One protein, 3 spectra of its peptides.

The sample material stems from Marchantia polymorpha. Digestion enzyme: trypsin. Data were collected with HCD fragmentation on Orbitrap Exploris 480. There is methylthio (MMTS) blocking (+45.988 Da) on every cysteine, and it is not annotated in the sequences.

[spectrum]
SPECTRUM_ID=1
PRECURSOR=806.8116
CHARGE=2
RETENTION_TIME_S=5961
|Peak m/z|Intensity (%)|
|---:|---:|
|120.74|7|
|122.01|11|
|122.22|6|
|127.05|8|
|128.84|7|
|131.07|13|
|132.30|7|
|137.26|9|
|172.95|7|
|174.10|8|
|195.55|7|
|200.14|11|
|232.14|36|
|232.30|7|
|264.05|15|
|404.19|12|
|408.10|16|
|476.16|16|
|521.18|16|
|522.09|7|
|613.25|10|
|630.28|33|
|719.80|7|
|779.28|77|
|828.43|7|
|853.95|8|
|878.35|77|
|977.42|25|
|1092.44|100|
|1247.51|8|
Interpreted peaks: 232.14 is y2, 404.19 is y4, 630.28 is y6, 779.28 is y7, 878.35 is y8, 977.42 is y9, 1092.44 is y10, 408.10 is b4, 521.18 is b5, 613.25 is y6-NH3, 127.05 is b2-H2O, 264.05 is internal CN
Putative peptide: GSCNIDVVCPEGDGR (confident)

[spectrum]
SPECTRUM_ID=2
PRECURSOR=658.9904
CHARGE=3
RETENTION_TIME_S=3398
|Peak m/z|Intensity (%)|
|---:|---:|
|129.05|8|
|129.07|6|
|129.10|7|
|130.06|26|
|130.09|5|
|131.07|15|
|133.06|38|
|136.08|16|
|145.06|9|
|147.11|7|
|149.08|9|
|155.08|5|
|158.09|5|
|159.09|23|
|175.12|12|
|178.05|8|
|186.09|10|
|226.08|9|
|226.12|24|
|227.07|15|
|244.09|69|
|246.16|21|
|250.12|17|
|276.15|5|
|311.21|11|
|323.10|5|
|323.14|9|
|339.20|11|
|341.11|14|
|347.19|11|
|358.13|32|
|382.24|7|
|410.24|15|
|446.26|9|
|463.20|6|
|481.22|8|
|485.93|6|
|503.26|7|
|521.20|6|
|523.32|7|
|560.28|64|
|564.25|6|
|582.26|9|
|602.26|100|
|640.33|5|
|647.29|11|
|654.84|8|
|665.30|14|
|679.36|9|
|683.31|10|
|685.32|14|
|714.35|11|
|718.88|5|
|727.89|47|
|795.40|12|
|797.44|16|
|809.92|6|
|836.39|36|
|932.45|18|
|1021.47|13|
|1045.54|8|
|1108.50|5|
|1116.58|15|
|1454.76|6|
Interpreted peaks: 147.11 is y1, 276.15 is y2, 347.19 is y3, 446.26 is y4, 795.40 is y7, 932.45 is y8, 1045.54 is y9, 1116.58 is y10, 679.36 is y13 2+, 1454.76 is y14, 727.89 is y14 2+, 244.09 is b2, 358.13 is b3, 521.20 is b4, 129.10 is y1-H2O, 130.09 is y1-NH3, 640.33 is y6-H2O, 718.88 is y14-H2O 2+, 226.08 is b2-H2O, 227.07 is b2-NH3, 341.11 is b3-NH3, 226.12 is internal PGA, 339.20 is internal PGAI, 410.24 is internal PGAIA, 523.32 is internal PGAIAI, 136.08 is Imm-Y
Putative peptide: DQNYPGAIAIHHPN[Deamidated]VAEK (fairly confident)

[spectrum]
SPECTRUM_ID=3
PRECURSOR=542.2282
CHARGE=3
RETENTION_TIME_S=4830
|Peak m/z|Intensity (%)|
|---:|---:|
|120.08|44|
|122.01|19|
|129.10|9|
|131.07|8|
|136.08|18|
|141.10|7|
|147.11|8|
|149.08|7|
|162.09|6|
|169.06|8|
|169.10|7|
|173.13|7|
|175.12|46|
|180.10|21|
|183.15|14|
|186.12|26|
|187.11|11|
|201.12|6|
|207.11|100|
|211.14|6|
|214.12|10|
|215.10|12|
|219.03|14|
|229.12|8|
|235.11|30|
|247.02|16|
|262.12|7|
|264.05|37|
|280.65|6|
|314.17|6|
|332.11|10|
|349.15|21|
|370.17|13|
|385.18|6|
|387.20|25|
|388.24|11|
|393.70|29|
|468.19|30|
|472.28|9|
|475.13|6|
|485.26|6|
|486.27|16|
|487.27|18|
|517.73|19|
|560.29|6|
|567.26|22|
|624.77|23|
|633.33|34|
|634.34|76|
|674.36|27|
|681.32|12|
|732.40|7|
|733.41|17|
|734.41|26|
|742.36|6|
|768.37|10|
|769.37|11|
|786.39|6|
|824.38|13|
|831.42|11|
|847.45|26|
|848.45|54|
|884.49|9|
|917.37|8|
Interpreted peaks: 175.12 is y1, 388.24 is y3, 560.29 is y5, 280.65 is y5 2+, 786.39 is y7, 393.70 is y7 2+, 468.19 is y8 2+, 517.73 is y9 2+, 567.26 is y10 2+, 624.77 is y11 2+, 681.32 is y12 2+, 264.05 is b2, 485.26 is y4-H2O, 768.37 is y7-H2O, 385.18 is y7-NH3 2+, 917.37 is y8-H2O, 247.02 is b2-NH3, 475.13 is b4-NH3, 122.01 is a1, 314.17 is internal DVV
Putative peptide: CNIDVVCPEGDGRR (confident)

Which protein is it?
Protease 1 (P15636, Achromobacter lyticus).

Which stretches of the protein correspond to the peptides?
GSCNIDVVCPEGDGR (209-223), CNIDVVCPEGDGRR (211-224), DQNYPGAIAIHHPNVAEK (343-360).

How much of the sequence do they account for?
Out of 653 residues, 34; that is 5%.